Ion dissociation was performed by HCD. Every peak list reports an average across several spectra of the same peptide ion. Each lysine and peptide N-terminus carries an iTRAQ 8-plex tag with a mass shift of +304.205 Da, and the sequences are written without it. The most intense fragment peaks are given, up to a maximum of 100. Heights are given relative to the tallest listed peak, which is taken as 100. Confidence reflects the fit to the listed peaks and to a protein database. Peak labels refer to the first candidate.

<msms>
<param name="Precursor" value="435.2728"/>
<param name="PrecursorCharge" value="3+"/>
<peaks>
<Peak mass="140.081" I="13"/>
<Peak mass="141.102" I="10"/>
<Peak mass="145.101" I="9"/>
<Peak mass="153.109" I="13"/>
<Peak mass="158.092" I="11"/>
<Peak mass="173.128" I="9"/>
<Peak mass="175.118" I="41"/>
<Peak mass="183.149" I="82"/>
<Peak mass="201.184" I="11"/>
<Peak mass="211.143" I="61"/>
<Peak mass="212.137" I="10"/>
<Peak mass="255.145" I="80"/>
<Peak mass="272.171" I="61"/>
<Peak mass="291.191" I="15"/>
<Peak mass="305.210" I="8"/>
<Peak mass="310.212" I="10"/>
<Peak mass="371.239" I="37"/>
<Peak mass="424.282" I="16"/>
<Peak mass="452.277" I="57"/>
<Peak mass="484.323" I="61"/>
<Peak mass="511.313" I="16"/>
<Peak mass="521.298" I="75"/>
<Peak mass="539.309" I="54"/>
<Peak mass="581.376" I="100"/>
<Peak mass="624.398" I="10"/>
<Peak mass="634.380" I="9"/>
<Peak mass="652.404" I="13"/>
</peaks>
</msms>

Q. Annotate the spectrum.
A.
y1	175.118
y2	272.171
y3	371.239
y4	484.323
y5	581.376
y5++	291.191
b1	452.277
b2	539.309
y1-NH3	158.092
y2-NH3	255.145
b2-H2O	521.298
b3-H2O	634.380
a1	424.282
a2	511.313
a3	624.398
parent++	652.404
int. PL-CO	183.149
int. PL	211.143
int. PLV	310.212
tag ion	305.210

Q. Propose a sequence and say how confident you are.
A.
* FSLAPLVPR | very high

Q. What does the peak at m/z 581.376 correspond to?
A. m/z 581.376 is labelled y5, which refers to the last 5 residues (PLVPR), charge 1+.

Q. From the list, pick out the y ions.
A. y1, y2, y3, y4 and y5.

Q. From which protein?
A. Phosphoglycerate kinase 1, chloroplastic (PGK1, Q9LD57), residues 150 to 158; the same sequence is also encoded elsewhere (other genes: 1).